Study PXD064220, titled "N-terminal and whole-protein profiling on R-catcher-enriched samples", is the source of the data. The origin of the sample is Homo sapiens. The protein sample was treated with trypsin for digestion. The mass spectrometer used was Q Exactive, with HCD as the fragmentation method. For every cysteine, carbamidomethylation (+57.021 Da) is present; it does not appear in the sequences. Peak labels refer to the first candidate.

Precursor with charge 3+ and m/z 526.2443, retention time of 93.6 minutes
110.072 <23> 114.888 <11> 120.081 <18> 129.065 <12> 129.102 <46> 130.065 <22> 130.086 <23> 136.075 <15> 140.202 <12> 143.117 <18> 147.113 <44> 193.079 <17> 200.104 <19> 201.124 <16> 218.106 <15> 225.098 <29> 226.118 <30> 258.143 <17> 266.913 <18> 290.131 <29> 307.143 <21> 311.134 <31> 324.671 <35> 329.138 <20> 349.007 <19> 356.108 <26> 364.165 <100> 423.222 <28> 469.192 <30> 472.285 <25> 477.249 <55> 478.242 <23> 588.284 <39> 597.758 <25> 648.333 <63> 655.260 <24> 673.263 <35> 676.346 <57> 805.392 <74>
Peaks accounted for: y1+ (147.113) | y2+ (307.143) | y3+ (364.165) | y4+ (477.249) | y6+ (676.346) | y7+ (805.392) | b6+ (673.263) | y1-H2O+ (129.102) | y1-NH3+ (130.086) | y5-NH3+ (588.284) | b3-H2O+ (356.108) | b4-H2O+ (469.192) | b6-H2O+ (655.260) | internal-AQ (200.104)
Sequences that fit:
- EEDLDAVEAQIGCK [0.99]
Chemical formula: C64H105N17O27S; Calculated monoisotopic mass: 1575.7087 Da; Error: +1.5 ppm; Backbone bonds with an ion: 7 of 13; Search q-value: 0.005; Organism: Homo sapiens